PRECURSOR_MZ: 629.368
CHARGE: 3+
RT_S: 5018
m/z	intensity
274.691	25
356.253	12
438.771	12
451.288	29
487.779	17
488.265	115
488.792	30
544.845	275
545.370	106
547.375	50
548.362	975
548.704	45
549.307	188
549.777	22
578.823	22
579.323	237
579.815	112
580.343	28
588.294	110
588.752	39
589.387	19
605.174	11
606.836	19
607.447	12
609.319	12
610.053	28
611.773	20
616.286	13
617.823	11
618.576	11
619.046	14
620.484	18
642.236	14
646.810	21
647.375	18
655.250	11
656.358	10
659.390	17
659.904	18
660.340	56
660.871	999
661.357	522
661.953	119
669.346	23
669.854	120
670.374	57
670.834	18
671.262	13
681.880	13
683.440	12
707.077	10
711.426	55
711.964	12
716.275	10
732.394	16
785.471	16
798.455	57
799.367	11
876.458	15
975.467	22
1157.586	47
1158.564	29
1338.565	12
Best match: (tmtpro)-TNLENVLSYPK(tmtpro)
Assignment confidence: 90%
Theoretical neutral mass: 1885.0806 Da
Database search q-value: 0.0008
Fragment ions: 274.69: y2²⁺; 548.36: y2; 711.43: y3; 732.39: y10-NH3²⁺; 798.46: y4; 876.46: b5

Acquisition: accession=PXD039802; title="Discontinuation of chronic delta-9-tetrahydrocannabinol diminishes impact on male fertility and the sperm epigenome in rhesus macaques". The material is from Macaca mulatta. The sample: run type: fraction series; material: seminal fluid; mixed conditions: pre-THC, moderate THC, heavy THC and post-discontinuation samples plus pooled reference. Digestion protease: trypsin. The spectra were recorded on Orbitrap Fusion.